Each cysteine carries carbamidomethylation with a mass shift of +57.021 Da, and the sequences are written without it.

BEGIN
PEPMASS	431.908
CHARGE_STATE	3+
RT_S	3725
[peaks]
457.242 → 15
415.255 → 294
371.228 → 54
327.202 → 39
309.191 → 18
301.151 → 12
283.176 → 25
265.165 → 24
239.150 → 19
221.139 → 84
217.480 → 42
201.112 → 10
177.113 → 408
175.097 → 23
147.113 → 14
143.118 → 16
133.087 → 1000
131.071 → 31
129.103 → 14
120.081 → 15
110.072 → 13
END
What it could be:
1. K[+114.0429]DVLETFTVK (0.60)
Annotation:
m/z 120.081: Imm-F
m/z 129.103: y1-H2O
m/z 147.113: y1
m/z 457.242: b3

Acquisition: The sample was obtained from Homo sapiens. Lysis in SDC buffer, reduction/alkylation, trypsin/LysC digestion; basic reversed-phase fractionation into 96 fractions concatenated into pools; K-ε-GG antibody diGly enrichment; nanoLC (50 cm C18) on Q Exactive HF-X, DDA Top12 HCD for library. Conditions of this sample: strain: U2OS; material: cells; treatment: MG132 (proteasome inhibitor); dose: 10 µM; time: 4 h; medium: DMEM with 10% fetal bovine serum; extract: diGly (K-ε-GG) antibody enrichment; fraction: pool P1. Protease: trypsin. Fragmentation by HCD.